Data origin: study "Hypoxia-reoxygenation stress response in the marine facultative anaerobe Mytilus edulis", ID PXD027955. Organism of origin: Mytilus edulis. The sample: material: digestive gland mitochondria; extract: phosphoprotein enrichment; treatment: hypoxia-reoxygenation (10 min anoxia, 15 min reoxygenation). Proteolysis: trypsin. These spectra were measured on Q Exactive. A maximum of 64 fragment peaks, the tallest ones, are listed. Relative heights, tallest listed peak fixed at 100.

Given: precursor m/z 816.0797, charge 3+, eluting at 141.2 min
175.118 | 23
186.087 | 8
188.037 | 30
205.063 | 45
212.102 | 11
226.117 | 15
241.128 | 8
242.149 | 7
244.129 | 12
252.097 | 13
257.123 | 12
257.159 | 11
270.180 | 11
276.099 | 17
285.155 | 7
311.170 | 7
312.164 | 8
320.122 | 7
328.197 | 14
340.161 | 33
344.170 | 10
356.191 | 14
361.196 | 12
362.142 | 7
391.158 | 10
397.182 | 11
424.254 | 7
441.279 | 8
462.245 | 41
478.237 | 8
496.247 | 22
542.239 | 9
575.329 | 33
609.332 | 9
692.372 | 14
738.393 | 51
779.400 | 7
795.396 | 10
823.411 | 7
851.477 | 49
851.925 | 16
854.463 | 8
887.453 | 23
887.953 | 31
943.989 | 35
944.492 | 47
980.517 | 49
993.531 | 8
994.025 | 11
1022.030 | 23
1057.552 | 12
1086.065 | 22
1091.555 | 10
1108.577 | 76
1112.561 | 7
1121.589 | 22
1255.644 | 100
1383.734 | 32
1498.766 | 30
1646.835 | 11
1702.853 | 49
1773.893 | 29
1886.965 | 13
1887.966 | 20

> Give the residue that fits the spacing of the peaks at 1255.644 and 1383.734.
The distance between the peaks is 128.090, which fits the residue mass of lysine (K), 128.095.

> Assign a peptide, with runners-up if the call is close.
GM[+15.9949]AGAGVLAGFDKFQELYITWR (confidence 99%)

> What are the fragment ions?
mz,ion
1255.644,y9
1108.577,y8
738.393,y5
851.477,y6
980.517,y7
1702.853,y13
944.492,y15 2+ M+1
205.063,b2
462.245,y3
943.989,y15 2+
575.329,y4
340.161,b5-CH4SO
1383.734,y10
887.953,y14 2+ M+1
1498.766,y11
1773.893,y14
887.453,y14 2+
1022.030,y17 2+
175.118,y1
1086.065,y19 2+
496.247,b7-CH4SO
1121.589,y20 2+
1887.966,y15 M+1
276.099,b3
851.925,y13 2+
692.372,y10 2+
1886.965,y15
244.129,internal DK
257.123,internal AGAG
361.196,y2
1057.552,y18 2+
212.102,b3-CH4SO
270.180,internal GVL
994.025,y16 2+ M+1
397.182,b6-CH4SO
1091.555,y8-NH3
344.170,y2-NH3
391.158,internal AGFD
609.332,b8-CH4SO
542.239,b7-H2O
993.531,y16 2+
186.087,internal GAG
320.122,internal GFD
823.411,y12 2+
285.155,internal GAGV
242.149,internal LAG

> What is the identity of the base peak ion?
It is y9 at m/z 1255.644: the last 9 residues (FQELYITWR), charge 1+.

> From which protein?
ADP/ATP translocase (MEDL_43957, A0A8S3TBB4), residues 301 to 322.